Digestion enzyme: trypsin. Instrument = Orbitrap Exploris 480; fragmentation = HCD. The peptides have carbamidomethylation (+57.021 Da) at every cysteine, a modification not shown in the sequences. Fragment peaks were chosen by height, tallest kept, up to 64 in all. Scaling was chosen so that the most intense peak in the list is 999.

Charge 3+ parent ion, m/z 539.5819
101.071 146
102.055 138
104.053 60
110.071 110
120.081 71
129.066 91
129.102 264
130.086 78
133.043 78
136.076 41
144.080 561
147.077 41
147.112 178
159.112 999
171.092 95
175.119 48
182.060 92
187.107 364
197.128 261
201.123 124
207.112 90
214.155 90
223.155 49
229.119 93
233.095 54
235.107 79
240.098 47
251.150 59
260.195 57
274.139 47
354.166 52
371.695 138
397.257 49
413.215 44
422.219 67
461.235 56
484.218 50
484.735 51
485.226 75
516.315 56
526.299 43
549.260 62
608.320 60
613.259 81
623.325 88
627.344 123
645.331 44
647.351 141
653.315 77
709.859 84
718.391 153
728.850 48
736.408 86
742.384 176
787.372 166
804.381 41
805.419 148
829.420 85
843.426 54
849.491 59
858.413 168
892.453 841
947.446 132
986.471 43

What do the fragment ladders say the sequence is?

With a charge of 3+, the precursor at m/z 539.5819 amounts to 1615.724 Da as a neutral molecule.

In the y series, reading runs from the C-terminus and begins at water plus a proton (19.018):
y1 147.112: +128.094 = K
y2 260.195: +113.083 = L/I
y3 397.257: +137.062 = H
y4 526.299: +129.042 = E
y5 627.344: +101.045 = T
y6 787.372: +160.028 = C(+57.02)
y7 858.413: +71.041 = A
y8 986.471: +128.058 = Q
From the last y ion to the whole peptide (MH+): 630.26 = an unread stretch

Result: {630.26}QACTEHLK, incomplete where a mass is shown. Mass does not tell L from I, so L stands for either.

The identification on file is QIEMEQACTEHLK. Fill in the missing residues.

QIEME accounts for the 630.26 gap (calc. 630.268).
The whole peptide comes to 1615.733 Da, against 1615.724 measured.

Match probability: 99%
Labelled peaks:
* 101.071 = a1
* 102.055 = imm E
* 104.053 = imm M
* 110.071 = imm H
* 129.102 = y1-H2O
* 130.086 = y1-NH3
* 133.043 = imm C(cam)
* 147.112 = y1
* 214.155 = a2
* 260.195 = y2
* 354.166 = b3-NH3
* 397.257 = y3
* 484.218 = b4-H2O
* 484.735 = y8-H2O++
* 485.226 = y8-NH3++
* 526.299 = y4
* 549.260 = y9-H2O++
* 613.259 = b5-H2O
* 627.344 = y5
* 787.372 = y6
* 858.413 = y7
* 986.471 = y8